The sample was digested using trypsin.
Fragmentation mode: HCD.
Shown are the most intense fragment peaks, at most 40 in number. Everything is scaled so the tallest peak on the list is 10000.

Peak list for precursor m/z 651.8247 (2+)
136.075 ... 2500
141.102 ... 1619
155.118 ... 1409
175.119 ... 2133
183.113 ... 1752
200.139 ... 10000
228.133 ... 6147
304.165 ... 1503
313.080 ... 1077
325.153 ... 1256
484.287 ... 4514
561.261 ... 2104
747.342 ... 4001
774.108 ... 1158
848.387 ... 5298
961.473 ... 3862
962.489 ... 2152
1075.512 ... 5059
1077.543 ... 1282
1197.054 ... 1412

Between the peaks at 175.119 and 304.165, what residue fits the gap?
Peak-to-peak difference 129.046; matches glutamate (E), residue mass 129.043.

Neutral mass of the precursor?
1301.635 Da, where the mass equals 2 times (m/z − 1.00728).

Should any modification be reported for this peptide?
Nope.

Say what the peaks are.
y1 175.119, a2 200.139, b2 228.133, y2 304.165, b3-NH3 325.153, y4 561.261, y5 747.342, y6 848.387, y7 961.473, y8 1075.512

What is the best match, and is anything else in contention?
NLNLTWQEER (confidence 0.99)

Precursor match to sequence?
Compared with the calculated m/z (651.8255), the error amounts to -1.2 ppm.

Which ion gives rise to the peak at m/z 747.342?
The ion y5 gives the peak at m/z 747.342; it corresponds to the last 5 residues (WQEER), charge 1+.

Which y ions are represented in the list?
y1, y2, y4, y5, y6, y7 and y8.